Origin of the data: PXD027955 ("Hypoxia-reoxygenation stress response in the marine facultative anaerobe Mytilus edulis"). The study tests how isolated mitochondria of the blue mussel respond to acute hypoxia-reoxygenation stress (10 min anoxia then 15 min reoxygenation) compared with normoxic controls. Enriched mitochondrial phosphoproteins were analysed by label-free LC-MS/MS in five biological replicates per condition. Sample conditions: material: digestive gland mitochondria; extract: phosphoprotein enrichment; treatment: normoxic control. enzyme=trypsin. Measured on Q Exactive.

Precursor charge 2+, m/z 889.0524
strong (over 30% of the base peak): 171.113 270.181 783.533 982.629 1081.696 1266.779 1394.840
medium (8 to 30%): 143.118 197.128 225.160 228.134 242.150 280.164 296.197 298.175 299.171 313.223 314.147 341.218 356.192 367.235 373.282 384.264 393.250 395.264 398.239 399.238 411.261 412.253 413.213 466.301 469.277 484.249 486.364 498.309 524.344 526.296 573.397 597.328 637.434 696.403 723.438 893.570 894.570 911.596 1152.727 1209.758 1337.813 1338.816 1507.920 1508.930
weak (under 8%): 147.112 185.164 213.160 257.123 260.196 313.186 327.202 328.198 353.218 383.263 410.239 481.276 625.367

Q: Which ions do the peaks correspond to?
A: y_1 +K = 147.112, y_2 +L = 260.196, y_3 +L = 373.282, y_4 +L = 486.364, y_5 +S = 573.397, y_7 +PL = 783.533, y_8 +Q = 911.596, y_9 +A = 982.629, y_10 +V = 1081.696, y_11 +A = 1152.727, y_12 +G = 1209.758, y_13 +G = 1266.779, y_14 +A = 1337.813, y_15 +G = 1394.840, y_16 +L = 1507.920, b_2 +VA = 171.113, b_3 +V = 270.181, b_4 +L = 383.263, b_8 = 625.367, b_9 +A = 696.403, y_8-17 = 894.570, a_2 = 143.118, internal VL-28 = 185.164, internal VL = 213.160, internal GAV = 228.134, internal LGA = 242.150, internal AGGA = 257.123, internal PLS-18 = 280.164, internal PLS = 298.175, internal VAQ = 299.171, internal AVLG = 341.218, internal AQPL = 410.239, internal PLSL = 411.261, internal PLSLL = 524.344, y_14 isotope = 1338.816, y_16 isotope = 1508.930

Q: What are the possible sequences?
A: VAVLGAGGAVAQPLSLLLK (prob. 0.99)